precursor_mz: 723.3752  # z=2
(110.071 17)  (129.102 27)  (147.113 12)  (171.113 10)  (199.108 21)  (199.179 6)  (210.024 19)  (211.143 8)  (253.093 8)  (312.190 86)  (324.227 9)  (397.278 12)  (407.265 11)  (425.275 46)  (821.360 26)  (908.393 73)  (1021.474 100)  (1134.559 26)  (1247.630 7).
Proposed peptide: TPLIISGQAEDSSK 0.90
Theoretical neutral mass: 1444.7409 Da; Matched intensity: 90%; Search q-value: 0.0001; Protein match: Protein translocase subunit SecA (secA, Q88N69); Location: 221-234; Taxon: Pseudomonas putida; Precursor neutral mass: 1444.736 Da; Stretches of unproven order: T1-P2, G7-S13
Peak identities: 129.102 y1-18; 147.113 y1; 171.113 a2; 199.108 b2; 211.143 internal PL; 312.190 b3; 324.227 internal PLI; 397.278 a4; 407.265 b4-18; 425.275 b4; 821.360 y8; 908.393 y9; 1021.474 y10; 1134.559 y11; 1247.630 y12

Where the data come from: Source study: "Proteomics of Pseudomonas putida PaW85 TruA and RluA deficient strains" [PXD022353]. The biological material was derived from Pseudomonas putida KT2440. Recorded for this sample: strain: PaW85 (KT2440 isogenic); material: whole cells; genotype: truA deletion; medium: M9 glucose + casamino acids; time: mid-log phase. Proteins were subjected to digestion with trypsin. Acquisition was done on LTQ Orbitrap XL.